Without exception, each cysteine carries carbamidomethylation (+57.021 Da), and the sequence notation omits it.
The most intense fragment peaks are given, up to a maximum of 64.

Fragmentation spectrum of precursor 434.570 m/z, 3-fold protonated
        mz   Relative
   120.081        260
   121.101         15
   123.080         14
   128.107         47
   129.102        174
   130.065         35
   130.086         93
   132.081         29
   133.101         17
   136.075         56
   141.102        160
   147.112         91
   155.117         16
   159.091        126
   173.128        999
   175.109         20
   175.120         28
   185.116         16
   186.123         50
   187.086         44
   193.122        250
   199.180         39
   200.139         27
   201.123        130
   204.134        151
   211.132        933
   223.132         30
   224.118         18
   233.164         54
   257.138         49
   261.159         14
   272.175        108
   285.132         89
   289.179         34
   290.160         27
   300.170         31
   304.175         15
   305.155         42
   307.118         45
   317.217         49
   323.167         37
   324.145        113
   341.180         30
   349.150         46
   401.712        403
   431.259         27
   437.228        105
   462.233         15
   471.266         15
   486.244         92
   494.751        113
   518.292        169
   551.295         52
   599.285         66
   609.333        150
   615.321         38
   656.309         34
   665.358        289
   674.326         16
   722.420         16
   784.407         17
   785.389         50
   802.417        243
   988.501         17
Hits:
- SLLWHFSNLGK, probability 99%
Modifications: none
Calculated mass: 1300.6928 Da
Matched intensity: 63%
Cleavages seen: 9 of 10
Protein match: Asparagine synthetase domain-containing protein 1 (ASNSD1, Q9NWL6)
Interpreted peaks: 147.112: y1, 204.134: y2, 317.217: y3, 431.259: y4, 518.292: y5, 665.358: y6, 802.417: y7, 401.712: y7^2+, 988.501: y8, 494.751: y8^2+, 551.295: y9^2+, 201.123: b2, 784.407: b6, 129.102: y1-H2O, 130.086: y1-NH3, 186.123: y2-H2O, 785.389: y7-NH3, 486.244: y8-NH3^2+, 173.128: a2, 257.138: int. HF-CO, 272.175: int. LW-CO, 285.132: int. HF, 300.170: int. LW, 324.145: int. WH, 349.150: int. FSN, 437.228: int. LWH, 462.233: int. FSNL, 120.081: immonium F, 159.091: immonium W

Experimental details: Material from Homo sapiens was analysed. Sample details: run type: fraction series; strain: HEK293; material: cells; dose: 1 mg peptide; fraction: 06. The digest was prepared with trypsin. Fragmentation technique: HCD.